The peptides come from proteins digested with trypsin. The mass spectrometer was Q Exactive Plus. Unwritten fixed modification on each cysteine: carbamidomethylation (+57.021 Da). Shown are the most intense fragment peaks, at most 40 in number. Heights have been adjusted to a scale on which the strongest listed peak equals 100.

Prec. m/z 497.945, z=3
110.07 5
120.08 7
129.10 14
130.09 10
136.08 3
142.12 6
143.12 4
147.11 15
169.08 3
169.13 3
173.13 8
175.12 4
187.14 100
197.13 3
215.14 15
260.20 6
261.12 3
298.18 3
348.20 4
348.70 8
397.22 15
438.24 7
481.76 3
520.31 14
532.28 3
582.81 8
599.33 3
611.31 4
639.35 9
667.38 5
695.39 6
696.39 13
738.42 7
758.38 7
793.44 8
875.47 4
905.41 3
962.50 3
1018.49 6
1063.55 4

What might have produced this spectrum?
1. TILTTSHAFPYIK (99%)

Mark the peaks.
imm(H) 110.07, imm(F) 120.08, y1-H2O 129.10, y1-NH3 130.09, imm(Y) 136.08, y1 147.11, a2 187.14, b2-H2O 197.13, b2 215.14, y2 260.20, internal-PY 261.12, y7 2+ 438.24, y8 2+ 481.76, y4 520.31, y9 2+ 532.28, y10 2+ 582.81, b6-H2O 599.33, y11 2+ 639.35, y5 667.38, y6 738.42, y7 875.47, y8 962.50, y9 1063.55

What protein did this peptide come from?
Dedicator of cytokinesis protein 7 (Dock7, Q8R1A4), residues 1955 to 1967.